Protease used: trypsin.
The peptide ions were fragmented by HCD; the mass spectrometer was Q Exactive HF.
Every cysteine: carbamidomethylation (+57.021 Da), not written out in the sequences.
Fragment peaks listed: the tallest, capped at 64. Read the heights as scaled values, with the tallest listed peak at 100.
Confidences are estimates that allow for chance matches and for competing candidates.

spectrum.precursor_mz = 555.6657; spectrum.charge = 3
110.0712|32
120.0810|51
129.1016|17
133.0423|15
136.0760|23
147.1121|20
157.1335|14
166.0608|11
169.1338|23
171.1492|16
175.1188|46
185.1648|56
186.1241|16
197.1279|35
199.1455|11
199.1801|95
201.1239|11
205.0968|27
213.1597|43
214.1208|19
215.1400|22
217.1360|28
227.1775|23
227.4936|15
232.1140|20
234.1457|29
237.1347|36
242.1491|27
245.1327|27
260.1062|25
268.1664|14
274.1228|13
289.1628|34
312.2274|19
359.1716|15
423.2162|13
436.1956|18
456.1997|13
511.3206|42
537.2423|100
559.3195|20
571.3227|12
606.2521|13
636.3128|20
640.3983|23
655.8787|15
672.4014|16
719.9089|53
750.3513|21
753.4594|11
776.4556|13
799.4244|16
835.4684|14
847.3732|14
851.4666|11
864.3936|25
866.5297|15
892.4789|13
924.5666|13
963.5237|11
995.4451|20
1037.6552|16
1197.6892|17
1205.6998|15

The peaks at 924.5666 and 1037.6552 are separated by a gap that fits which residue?
Gap 113.0886: leucine or isoleucine (L/I), residue mass 113.0841.

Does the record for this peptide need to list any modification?
The answer is no.

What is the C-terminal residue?
Lysine [K].

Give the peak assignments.
129.1016 → y1-H2O
133.0423 → Imm-C(cam)
147.1121 → y1
199.1801 → a2
215.1400 → y4-NH3(2+)
227.1775 → b2
234.1457 → y2
242.1491 → int(LGA)
640.3983 → y6
655.8787 → y11(2+)
719.9089 → y13(2+)
776.4556 → y14(2+)
851.4666 → b8-H2O
924.5666 → y8
1037.6552 → y9
1197.6892 → y10

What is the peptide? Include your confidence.
LLGALCLQRPPLVSK (0.99)

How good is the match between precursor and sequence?
Compared with the calculated m/z (555.6675), the error amounts to -3.3 ppm.

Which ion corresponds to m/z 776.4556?
That's y14(2+) at m/z 776.4556, in other words the last 14 residues (LGALCLQRPPLVSK), charge 2+.

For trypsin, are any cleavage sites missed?
Missed sites: 0.

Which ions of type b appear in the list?
b2.